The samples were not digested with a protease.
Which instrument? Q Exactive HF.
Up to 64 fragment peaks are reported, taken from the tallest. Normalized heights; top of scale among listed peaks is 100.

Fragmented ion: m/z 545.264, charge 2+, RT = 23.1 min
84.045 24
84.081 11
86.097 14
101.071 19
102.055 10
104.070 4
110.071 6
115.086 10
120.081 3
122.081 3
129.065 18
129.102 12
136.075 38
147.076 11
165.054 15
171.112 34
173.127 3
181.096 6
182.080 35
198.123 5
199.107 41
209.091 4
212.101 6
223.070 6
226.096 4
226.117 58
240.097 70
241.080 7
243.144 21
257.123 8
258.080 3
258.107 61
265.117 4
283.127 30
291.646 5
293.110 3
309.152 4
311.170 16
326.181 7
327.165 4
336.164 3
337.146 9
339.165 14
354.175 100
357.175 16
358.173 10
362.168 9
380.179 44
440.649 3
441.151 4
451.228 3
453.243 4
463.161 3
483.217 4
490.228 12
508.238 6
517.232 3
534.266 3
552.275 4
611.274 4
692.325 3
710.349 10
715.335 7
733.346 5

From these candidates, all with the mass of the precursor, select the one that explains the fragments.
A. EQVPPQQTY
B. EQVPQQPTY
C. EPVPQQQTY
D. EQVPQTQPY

Candidate B. How many b and y ions match? 5 for A, 8 for B, 3 for C and 5 for D.

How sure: 0.99
Assignments:
ion	m/z
internal PQQ	354.175
b2-H2O	240.097
b2	258.107
internal PQ	226.117
y3	380.179
internal PT	199.107
imm. Y	136.075
y1	182.080
internal PT-CO	171.112
y2	283.127
imm. E-H2O	84.045
imm. Q	101.071
b3	357.175
b3-H2O	339.165
y4-H2O	490.228
a1	102.055
b6	710.349
y3-H2O	362.168
internal QQ	257.123
y6-H2O	715.335
b2-NH3	241.080
internal PT-H2O	181.096
y4	508.238
y6	733.346
internal PQ-CO	198.123
internal PQQPT	552.275
y2-H2O	265.117
internal QPT	327.165
internal QPT-H2O	309.152
internal QVPQ	453.243
internal PQQP	451.228